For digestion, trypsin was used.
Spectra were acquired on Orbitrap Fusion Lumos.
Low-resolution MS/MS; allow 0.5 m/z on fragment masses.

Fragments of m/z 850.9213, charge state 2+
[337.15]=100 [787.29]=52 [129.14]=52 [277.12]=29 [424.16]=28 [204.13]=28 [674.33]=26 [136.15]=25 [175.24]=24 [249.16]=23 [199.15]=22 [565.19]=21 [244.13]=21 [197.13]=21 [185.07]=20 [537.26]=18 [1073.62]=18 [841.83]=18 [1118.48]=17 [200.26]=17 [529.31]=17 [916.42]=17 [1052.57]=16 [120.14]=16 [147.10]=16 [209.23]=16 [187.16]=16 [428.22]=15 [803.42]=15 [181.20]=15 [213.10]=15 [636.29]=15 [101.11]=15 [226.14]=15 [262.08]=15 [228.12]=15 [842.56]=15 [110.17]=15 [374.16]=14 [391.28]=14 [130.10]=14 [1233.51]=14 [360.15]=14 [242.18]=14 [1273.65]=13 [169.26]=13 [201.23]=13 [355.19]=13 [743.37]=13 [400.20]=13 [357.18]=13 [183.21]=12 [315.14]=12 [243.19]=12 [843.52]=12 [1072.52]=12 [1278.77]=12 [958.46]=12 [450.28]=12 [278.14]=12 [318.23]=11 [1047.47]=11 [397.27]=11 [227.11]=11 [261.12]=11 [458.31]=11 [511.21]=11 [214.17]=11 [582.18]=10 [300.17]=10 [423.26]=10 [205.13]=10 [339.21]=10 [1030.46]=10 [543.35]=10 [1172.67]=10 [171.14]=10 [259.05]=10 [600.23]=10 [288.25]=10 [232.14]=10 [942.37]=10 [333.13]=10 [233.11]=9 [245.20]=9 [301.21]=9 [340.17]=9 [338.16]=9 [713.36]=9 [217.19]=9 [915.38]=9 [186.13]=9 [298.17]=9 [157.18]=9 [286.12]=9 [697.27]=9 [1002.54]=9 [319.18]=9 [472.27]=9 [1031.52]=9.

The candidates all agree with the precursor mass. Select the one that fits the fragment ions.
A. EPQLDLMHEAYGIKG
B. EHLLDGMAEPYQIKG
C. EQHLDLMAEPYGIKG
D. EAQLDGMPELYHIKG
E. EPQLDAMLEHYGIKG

E (EPQLDAMLEHYGIKG). Ion types: b and y; matched: 8 for A, 1 for B, 3 for C, 3 for D and 12 for E.

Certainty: very high, 99%
Interpreted peaks: 110.17 imm H | 136.15 imm Y | 199.15 a2 | 204.13 y2 | 227.11 b2 | 300.17 y3-NH3 | 337.15 b3-H2O | 355.19 b3 | 357.18 y4-NH3 | 374.16 y4 | 537.26 y5 | 565.19 b5-H2O | 636.29 b6-H2O | 674.33 y6 | 803.42 y7 | 841.83 prec-H2O^2 | 916.42 y8 | 1030.46 y9-NH3 | 1047.47 y9 | 1118.48 y10 | 1233.51 y11